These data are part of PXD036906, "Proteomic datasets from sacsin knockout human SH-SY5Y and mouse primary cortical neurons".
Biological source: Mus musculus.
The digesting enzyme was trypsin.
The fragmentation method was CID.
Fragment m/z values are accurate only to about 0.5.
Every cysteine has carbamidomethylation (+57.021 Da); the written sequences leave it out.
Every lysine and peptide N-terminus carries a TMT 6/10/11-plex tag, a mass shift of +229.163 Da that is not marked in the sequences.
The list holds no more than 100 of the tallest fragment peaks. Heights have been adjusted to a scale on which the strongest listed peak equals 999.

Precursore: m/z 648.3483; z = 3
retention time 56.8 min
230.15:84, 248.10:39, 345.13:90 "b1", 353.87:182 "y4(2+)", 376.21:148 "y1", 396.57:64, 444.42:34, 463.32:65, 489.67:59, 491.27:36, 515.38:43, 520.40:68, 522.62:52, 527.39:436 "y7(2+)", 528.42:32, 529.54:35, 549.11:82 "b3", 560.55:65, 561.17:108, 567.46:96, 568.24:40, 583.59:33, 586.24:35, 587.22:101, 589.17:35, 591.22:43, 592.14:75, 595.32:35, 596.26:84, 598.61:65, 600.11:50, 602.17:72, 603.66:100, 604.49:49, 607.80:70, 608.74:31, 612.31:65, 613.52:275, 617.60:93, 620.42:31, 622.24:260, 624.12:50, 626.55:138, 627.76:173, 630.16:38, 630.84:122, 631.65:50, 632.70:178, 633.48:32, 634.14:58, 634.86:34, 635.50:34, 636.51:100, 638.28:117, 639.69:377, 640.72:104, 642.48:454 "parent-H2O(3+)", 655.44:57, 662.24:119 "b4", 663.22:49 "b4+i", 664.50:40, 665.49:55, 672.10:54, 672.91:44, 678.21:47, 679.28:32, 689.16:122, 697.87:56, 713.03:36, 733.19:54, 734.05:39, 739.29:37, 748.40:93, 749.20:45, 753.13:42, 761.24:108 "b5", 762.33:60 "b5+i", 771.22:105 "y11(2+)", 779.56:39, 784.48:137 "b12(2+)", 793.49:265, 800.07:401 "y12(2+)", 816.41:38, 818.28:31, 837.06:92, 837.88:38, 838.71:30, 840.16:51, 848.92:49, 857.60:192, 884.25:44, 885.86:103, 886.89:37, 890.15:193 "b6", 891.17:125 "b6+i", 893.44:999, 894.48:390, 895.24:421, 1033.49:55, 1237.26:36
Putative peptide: DGFLVEMSESSRK (confidence 0.99)
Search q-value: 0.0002
Protein: Active breakpoint cluster region-related protein (Abr, Q5SSL4)
Residues: 305-317
Measured neutral mass: 1942.023 Da
Residues the ladder does not order: M7-E9, S10-R12